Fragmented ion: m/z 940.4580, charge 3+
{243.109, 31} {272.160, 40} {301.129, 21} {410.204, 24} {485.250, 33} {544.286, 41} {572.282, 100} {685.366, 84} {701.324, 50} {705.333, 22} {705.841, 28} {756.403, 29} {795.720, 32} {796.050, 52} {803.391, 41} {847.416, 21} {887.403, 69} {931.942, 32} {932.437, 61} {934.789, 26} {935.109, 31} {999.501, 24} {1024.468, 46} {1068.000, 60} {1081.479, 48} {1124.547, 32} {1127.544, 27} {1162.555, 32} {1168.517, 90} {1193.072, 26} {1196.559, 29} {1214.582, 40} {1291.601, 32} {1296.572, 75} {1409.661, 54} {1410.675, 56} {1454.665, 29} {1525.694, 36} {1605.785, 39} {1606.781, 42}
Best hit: SALYHIAQNESPVLQSGHWSEYFR (confident)
Formula: C128H183N35O38
Theoretical neutral mass: 2818.3463 Da
Explained intensity: 76%
Cleavages seen: 15 of 23
Protein's organism: Homo sapiens
Precursor neutral mass: 2818.352 Da
Stretches of unproven order: S1-L3, Q8-E10, P12-V13, S20-E21, Y22-R24
Annotated peaks: 243.109 = internal QN; 272.160 = b3; 301.129 = internal YH; 485.250 = y3; 544.286 = a5; 572.282 = b5; 685.366 = b6; 701.324 = y5; 705.333 = y11++; 705.841 = y11++ isotope; 756.403 = b7; 803.391 = y13++; 887.403 = y6; 934.789 = precursor-NH3+++; 1024.468 = y7; 1068.000 = y18++; 1081.479 = y8; 1124.547 = y19++; 1127.544 = b10; 1168.517 = y9; 1193.072 = y20++; 1196.559 = b11-H2O; 1214.582 = b11; 1296.572 = y10; 1409.661 = y11; 1410.675 = y11 isotope; 1605.785 = y13; 1606.781 = y13 isotope

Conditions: Sample species: Homo sapiens. The sample: strain: LoVo. Precursors were fragmented using HCD.